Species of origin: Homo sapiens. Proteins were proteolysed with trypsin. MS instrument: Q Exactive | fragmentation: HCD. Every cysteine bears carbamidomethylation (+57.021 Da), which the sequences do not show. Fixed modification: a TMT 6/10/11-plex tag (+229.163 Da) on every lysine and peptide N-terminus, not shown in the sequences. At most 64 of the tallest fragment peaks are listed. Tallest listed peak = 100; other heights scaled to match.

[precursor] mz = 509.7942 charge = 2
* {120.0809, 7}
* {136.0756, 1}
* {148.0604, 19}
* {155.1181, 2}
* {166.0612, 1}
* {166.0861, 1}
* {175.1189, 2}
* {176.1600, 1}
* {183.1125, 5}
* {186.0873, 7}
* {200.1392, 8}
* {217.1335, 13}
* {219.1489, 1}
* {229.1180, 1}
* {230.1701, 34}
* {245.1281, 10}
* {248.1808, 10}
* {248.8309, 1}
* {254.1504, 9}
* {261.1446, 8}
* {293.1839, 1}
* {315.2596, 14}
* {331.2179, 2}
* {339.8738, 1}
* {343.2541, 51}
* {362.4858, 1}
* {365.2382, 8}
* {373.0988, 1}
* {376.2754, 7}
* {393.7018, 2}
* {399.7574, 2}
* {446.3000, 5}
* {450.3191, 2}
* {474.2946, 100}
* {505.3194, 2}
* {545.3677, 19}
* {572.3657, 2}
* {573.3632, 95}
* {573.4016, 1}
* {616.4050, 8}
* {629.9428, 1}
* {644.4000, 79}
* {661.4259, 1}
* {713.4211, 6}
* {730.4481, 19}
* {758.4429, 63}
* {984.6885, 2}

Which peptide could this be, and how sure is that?
IMVANIE (confidence 0.98)

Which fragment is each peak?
{"148.0604": "y1", "186.0873": "AN internal", "230.1701": "whole tag", "261.1446": "y2", "315.2596": "a1", "343.2541": "b1", "446.3000": "a2", "474.2946": "b2", "545.3677": "a3", "573.3632": "b3", "616.4050": "a4", "644.4000": "b4", "730.4481": "a5", "758.4429": "b5"}